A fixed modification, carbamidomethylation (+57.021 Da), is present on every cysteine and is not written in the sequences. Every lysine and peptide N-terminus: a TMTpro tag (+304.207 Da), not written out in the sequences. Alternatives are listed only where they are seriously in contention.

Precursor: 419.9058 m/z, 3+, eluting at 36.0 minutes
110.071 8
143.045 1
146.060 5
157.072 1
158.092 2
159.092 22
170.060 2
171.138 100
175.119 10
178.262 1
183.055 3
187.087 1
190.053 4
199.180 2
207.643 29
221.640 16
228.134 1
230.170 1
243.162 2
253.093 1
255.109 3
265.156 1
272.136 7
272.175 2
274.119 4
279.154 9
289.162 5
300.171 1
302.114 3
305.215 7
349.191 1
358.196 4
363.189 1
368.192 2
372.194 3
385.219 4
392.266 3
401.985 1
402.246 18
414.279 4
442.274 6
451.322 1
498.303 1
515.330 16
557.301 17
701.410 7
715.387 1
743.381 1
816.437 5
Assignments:
175.119: y(1)
289.162: y(2)
402.246: y(3)
515.330: y(4)
701.410: y(5)
816.437: y(6)
442.274: b(1)
221.640: b(1)²⁺
557.301: b(2)
279.154: b(2)²⁺
743.381: b(3)
372.194: b(3)²⁺
158.092: y(1)-NH3
272.136: y(2)-NH3
385.219: y(3)-NH3
498.303: y(4)-NH3
363.189: b(3)-H2O²⁺
414.279: a(1)
715.387: a(3)
228.134: internal IN
272.175: internal WI-CO
274.119: internal DW-CO
300.171: internal WI
302.114: internal DW
110.071: immonium H
159.092: immonium W
305.215: tag ion
Peptide matches: {"HDWIINR": "very strong"}
Formula: C51[13C]7H89N15[15N]2O14 | Calculated monoisotopic mass: 1256.6950 Da | Precursor mass error: +0.4 ppm | Bond coverage: 6 of 6 | Residues whose order the peaks leave open: none

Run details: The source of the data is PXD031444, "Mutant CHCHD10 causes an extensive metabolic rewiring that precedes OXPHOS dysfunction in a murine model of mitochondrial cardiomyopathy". This one is from Mus musculus. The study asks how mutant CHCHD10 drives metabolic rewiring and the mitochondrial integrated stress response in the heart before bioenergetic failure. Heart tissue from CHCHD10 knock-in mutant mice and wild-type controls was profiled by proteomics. Experimental condition: material: heart. Enzyme used for proteolysis: trypsin. How were the spectra acquired? On Orbitrap Fusion Lumos, using HCD.